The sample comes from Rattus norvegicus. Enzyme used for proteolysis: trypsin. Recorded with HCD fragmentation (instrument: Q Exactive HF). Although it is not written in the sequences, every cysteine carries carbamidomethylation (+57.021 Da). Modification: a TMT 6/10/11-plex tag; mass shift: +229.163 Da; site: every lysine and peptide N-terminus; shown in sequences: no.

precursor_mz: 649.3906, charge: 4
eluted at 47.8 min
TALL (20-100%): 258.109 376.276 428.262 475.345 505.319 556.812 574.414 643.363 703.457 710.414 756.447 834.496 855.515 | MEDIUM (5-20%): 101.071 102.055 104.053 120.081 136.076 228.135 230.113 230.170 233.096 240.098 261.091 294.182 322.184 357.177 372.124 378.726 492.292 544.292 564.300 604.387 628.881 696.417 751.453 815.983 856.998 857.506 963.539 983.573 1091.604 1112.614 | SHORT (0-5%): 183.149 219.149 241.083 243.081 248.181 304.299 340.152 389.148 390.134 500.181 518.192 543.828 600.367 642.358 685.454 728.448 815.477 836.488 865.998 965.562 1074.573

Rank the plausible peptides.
{"KHSQFIGYPITLFVEK": 0.99}

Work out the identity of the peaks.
[(101.07, "immonium Q"), (102.06, "immonium E"), (120.08, "immonium F"), (136.08, "immonium Y"), (230.17, "intact tag"), (294.18, "y3-17(2+)"), (376.28, "y1"), (505.32, "y2"), (543.83, "b5(2+)"), (600.37, "b6(2+)"), (604.39, "y3"), (628.88, "b7(2+)"), (710.41, "b8(2+)"), (751.45, "y4"), (815.48, "b10(2+)"), (815.98, "b10(2+) M+1"), (857.00, "b11-18(2+)"), (857.51, "b11-18(2+) M+1"), (866.00, "b11(2+)")]
Probably co-isolated: AQDVLVQEMEVVK [z=3] - y2 475.35, b3 544.29, y3 574.41, b4 643.36, y4 703.46, b5 756.45, y5 834.50, b6 855.52, y6 963.54, b7 983.57, y7 1091.60, b8 1112.61